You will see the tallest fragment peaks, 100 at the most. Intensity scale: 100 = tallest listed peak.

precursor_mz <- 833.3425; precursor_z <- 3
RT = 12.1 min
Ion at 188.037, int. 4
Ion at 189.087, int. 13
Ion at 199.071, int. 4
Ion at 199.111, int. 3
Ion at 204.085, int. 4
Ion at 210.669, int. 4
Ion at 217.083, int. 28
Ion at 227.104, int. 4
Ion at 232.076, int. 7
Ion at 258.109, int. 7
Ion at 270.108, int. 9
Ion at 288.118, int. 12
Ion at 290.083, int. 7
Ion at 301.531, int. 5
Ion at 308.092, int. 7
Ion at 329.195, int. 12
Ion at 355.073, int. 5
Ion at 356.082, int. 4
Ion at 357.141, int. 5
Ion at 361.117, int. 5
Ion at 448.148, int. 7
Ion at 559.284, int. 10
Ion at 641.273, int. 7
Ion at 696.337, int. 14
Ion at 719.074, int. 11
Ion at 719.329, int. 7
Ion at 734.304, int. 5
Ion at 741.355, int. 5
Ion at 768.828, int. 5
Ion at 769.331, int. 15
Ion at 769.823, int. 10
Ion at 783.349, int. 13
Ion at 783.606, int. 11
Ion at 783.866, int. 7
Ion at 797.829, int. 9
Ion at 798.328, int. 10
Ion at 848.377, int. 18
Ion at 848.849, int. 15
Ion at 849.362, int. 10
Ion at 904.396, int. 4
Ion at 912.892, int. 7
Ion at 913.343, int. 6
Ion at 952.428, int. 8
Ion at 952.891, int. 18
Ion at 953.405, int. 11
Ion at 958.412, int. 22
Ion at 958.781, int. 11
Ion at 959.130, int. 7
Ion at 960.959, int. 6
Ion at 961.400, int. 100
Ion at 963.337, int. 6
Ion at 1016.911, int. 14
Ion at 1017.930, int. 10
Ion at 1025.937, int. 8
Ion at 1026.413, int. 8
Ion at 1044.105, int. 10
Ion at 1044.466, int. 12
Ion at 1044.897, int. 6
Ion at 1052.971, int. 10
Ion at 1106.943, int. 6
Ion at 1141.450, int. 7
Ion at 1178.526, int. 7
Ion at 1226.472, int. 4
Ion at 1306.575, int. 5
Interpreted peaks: y3+ = 329.195, y5+ = 559.284, y6+ = 696.337, y10+ = 1178.526, y11+ = 1306.575, y13++ = 769.331, y14++ = 797.829, y16++ = 912.892, y17++ = 961.400, y18++ = 1025.937, y20++ = 1141.450, b2+ = 217.083, b3+ = 288.118, b4+ = 448.148, y17-NH3++ = 952.891, y18-H2O++ = 1016.911, b2-H2O+ = 199.071, b3-H2O+ = 270.108, a2+ = 189.087, EP internal = 227.104, AC[Carbamidomethyl] internal = 232.076, C[Carbamidomethyl]E internal = 290.083, EAC[Carbamidomethyl] internal = 361.117, y14++ 13C = 798.328
Suggested sequence: SEAC[Carbamidomethyl]EPETGAC[Carbamidomethyl]QGC[Carbamidomethyl]QHHTEGPR
Certainty: 99%
Also possible: none close
Mods: carbamidomethylation on C4, carbamidomethylation on C11 and carbamidomethylation on C14
Chemical formula: C96H148N34O39S3
Precursor error: +10.1 ppm
Cleavages seen: 12 of 21
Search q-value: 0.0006
Protein: Basement membrane-specific heparan sulfate proteoglycan core protein (HSPG2, P98160)

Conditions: Sample from Homo sapiens. Conditions of this sample: material: kidney biopsy, formalin-fixed paraffin-embedded; clinical group: focal segmental glomerulosclerosis (children). enzyme=trypsin. MS instrument: Q Exactive HF | fragmentation: HCD.